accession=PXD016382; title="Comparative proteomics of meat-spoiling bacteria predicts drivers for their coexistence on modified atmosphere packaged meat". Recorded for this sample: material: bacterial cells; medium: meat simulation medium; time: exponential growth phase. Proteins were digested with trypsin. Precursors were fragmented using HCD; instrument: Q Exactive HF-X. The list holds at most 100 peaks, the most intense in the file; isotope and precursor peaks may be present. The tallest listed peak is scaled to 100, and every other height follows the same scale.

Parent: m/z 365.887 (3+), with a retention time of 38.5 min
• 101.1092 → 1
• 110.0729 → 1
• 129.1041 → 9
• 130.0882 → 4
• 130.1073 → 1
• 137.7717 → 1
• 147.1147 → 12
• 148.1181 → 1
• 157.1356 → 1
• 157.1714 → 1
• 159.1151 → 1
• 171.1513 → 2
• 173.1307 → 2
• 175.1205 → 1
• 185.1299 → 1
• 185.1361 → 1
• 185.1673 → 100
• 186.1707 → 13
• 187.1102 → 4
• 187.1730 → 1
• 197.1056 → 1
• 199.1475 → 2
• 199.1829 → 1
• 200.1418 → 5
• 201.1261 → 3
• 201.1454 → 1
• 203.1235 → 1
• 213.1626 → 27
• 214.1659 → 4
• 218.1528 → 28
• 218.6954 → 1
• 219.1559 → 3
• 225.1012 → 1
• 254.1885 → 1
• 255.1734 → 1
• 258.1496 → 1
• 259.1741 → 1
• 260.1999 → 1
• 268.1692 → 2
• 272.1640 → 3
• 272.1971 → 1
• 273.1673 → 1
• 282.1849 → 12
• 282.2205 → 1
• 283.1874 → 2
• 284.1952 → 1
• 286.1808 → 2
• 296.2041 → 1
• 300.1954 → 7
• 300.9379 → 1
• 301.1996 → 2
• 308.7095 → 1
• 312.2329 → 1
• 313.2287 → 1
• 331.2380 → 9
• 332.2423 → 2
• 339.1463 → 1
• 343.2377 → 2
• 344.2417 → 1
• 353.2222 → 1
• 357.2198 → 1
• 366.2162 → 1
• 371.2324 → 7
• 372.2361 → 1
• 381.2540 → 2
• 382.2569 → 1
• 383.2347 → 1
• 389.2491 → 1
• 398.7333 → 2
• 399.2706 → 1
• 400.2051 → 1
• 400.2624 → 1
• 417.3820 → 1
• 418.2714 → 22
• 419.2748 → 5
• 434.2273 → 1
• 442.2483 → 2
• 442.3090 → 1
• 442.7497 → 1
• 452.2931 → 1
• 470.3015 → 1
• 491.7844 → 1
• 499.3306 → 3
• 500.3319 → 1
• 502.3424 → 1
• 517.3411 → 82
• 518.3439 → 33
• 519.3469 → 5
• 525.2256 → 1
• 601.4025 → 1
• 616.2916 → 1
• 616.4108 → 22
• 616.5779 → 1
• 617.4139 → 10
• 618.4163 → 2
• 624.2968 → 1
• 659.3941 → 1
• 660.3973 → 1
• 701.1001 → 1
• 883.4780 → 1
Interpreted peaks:
m/z 101.1092: imm K
m/z 110.0729: imm H
m/z 129.1041: y1-H2O
m/z 130.0882: y1-NH3
m/z 130.1073: y1-H2O M+1
m/z 147.1147: y1
m/z 148.1181: y1 M+1
m/z 159.1151: VS-CO internal
m/z 185.1673: a2
m/z 186.1707: a2 M+1
m/z 187.1102: VS internal
m/z 187.1730: a2 M+2
m/z 197.1056: SH-CO internal
m/z 213.1626: b2
m/z 214.1659: b2 M+1
m/z 225.1012: SH internal
m/z 260.1999: y2
m/z 272.1971: a3
m/z 282.1849: b3-H2O
m/z 283.1874: b3-H2O M+1
m/z 300.1954: b3
m/z 301.1996: b3 M+1
m/z 339.1463: SHN internal
m/z 398.7333: y6++
m/z 400.2051: NWV internal
m/z 442.2483: y7++
m/z 442.7497: y7++ M+1
m/z 491.7844: y8++
m/z 525.2256: SHNW internal
m/z 659.3941: y5
m/z 660.3973: y5 M+1
Assignment: LVSHNWVLK 90%
Chemical formula: C52H82N14O12; Calculated mass: 1094.6237 Da; Bond coverage: 6 of 8; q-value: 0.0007; Source protein: Thiol reductant ABC exporter subunit CydC (cydC, A0A7Z8G5G8); Location: 91-99; Organism: Carnobacterium divergens; Residues whose order the peaks leave open: N5-V7
Further peaks fit a co-eluting peptide: LVVSIAK/2 at m/z 365.25, with y2 218.1528, b3 312.2329, y3 331.2380, y4 418.2714, y5 517.3411, y6 616.4108